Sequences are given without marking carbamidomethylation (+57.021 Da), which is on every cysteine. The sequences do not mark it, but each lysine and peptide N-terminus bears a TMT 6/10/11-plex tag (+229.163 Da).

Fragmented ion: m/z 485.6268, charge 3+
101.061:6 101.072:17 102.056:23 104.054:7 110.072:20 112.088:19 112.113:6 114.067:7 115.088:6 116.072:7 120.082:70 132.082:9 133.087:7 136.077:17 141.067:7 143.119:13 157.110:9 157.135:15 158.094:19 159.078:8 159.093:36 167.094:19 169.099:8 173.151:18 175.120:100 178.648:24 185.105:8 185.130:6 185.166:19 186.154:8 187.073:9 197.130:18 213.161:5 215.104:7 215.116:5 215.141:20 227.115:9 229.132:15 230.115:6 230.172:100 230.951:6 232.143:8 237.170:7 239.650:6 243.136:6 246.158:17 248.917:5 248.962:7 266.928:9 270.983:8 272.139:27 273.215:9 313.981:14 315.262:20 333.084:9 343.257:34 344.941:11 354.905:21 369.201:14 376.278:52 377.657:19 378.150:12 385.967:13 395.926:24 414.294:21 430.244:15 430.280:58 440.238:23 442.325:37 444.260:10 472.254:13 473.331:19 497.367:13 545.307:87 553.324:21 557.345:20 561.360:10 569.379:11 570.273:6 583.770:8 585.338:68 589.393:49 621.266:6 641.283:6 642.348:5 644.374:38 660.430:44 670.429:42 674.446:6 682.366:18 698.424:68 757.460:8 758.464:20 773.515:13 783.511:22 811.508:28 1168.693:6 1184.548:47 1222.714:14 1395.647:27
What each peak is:
ion	m/z
y2 +RG	232.14
y3 +H	369.20
y3++	185.11
y4 +A	440.24
y5 +L	553.32
y6 +E	682.37
b1 +L	343.26
b2 +V	442.33
b3 +F	589.39
b4 +A	660.43
b5 +L	773.52
y2-NH3	215.12
a1	315.26
immonium E	102.06
immonium H	110.07
immonium R-NH3	112.09
immonium F	120.08
tag ion	230.17
Candidate: LVFALELAHRG
Conf.: confident, 99%
Next best: none
Mods: only the fixed ones | Precursor mass error: -1.5 ppm | Bond coverage: 9 of 10 | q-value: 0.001 | Organism: Cupriavidus necator | Measured neutral mass: 1453.859 Da | Residues whose order the peaks leave open: R10-G11

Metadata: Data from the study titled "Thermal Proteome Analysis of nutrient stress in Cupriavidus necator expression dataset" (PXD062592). Sample from Cupriavidus necator H16. Sample details: strain: H16; material: cells. enzyme=trypsin. Run on Q Exactive. Processing: isotope clusters collapsed and converted to charge 1; other peaks left as measured.